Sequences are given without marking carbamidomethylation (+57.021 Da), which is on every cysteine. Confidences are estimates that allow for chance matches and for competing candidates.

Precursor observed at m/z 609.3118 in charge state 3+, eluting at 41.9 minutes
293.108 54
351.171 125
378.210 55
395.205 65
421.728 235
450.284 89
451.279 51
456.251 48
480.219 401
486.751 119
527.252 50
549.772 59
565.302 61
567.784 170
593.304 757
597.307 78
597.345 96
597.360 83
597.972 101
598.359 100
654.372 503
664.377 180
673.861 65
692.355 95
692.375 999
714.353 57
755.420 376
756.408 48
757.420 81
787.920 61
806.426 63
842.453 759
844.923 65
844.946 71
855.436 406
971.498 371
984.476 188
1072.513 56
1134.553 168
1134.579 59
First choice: HNVEIVYESTGFFRK
Est. probability: 99%
Other possibilities: none close
Modifications: none
Theoretical neutral mass: 1824.9159 Da
Explained intensity: 82%
Bonds covered: 12 of 14
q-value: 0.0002
Precursor neutral mass: 1824.914 Da
Residues the ladder does not order: F13-K15
Matched peaks: 692.375 is b6 | 842.453 is y7 | 593.304 is b5 | 654.372 is y5 | 855.436 is b7 | 480.219 is b4 | 755.420 is y6 | 971.498 is y8 | 421.728 is y7++ | 984.476 is b8 | 664.377 is a6 | 567.784 is y9++ | 1134.553 is y9 | 351.171 is b3 | 597.345 is y4 | 450.284 is y3 | 844.946 is y14++ | 673.861 is y11++ | 787.920 is y13++ | 378.210 is y6++ | 527.252 is b9-H2O++

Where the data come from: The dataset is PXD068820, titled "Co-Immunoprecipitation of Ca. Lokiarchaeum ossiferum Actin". The sample under study is from Candidatus Lokiarchaeum ossiferum. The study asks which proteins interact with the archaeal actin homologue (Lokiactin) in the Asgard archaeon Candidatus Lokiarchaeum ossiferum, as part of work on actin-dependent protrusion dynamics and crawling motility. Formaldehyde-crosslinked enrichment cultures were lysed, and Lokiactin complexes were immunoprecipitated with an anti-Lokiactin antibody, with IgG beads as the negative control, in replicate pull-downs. Conditions of this sample: material: formaldehyde-crosslinked cell lysate; treatment: IgG beads (control); extract: immunoprecipitation, on-bead digest. Digestion was done with trypsin. Tandem mass spectra were obtained on timsTOF HT.